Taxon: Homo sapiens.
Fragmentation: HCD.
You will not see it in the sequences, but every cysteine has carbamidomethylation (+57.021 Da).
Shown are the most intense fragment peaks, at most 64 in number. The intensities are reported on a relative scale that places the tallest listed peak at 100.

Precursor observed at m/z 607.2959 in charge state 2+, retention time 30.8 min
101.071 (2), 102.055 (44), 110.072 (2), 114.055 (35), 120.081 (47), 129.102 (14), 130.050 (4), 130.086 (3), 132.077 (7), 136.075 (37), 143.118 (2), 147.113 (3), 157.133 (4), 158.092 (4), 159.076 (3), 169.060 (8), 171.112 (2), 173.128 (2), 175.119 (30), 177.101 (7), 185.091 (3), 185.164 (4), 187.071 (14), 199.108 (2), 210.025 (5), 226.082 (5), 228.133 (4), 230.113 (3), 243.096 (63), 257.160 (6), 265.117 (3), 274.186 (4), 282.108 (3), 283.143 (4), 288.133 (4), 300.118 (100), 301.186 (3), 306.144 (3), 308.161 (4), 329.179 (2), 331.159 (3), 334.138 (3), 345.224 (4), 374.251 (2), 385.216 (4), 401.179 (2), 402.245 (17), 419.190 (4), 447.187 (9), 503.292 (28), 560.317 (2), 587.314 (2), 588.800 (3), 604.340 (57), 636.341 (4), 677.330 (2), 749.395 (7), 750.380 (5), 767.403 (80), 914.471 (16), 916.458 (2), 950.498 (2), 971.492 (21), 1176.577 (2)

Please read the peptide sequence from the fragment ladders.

Converting the precursor at m/z 607.2959 (2+) to neutral mass gives 1212.577 Da.

y series, C-terminal end first, starting from the mass of water plus a proton (19.018):
y1 175.119: +156.101 = R
y2 274.186: +99.067 = V
y3 345.224: +71.038 = A
y4 402.245: +57.021 = G
y5 503.292: +101.047 = T
y6 604.340: +101.048 = T
y7 767.403: +163.063 = Y
y8 914.471: +147.068 = F
y9 971.492: +57.021 = G
From the final y ion to the whole peptide (MH+): 242.09 = possibly N + Q (order not shown)

b fragments, read from the N-terminus, starting with one proton (1.007):
b1 114.055: +113.048 = A with the terminal +42.01
b2 243.096: +129.041 = E
b3 300.118: +57.022 = G
b4 447.187: +147.069 = F

[+42.0106]-AEGFYTTGAVR is the matched peptide, and its calculated mass is 1212.578 Da.

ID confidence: very high
Peaks accounted for: {"102.055": "immonium E", "114.055": "b1", "120.081": "immonium F", "136.075": "immonium Y", "143.118": "AV-CO internal", "158.092": "y1-NH3", "159.076": "TG internal", "169.060": "EG-H2O internal", "171.112": "AV internal", "175.119": "y1", "187.071": "EG internal", "228.133": "GAV internal", "230.113": "TGA internal", "243.096": "b2", "257.160": "y2-NH3", "265.117": "YT internal", "274.186": "y2", "282.108": "b3-H2O", "300.118": "b3", "329.179": "TGAV internal", "331.159": "TTGA internal", "334.138": "EGF internal", "345.224": "y3", "385.216": "y4-NH3", "402.245": "y4", "419.190": "a4", "447.187": "b4", "503.292": "y5", "587.314": "y6-NH3", "604.340": "y6", "749.395": "y7-H2O", "750.380": "y7-NH3", "767.403": "y7", "914.471": "y8", "971.492": "y9"}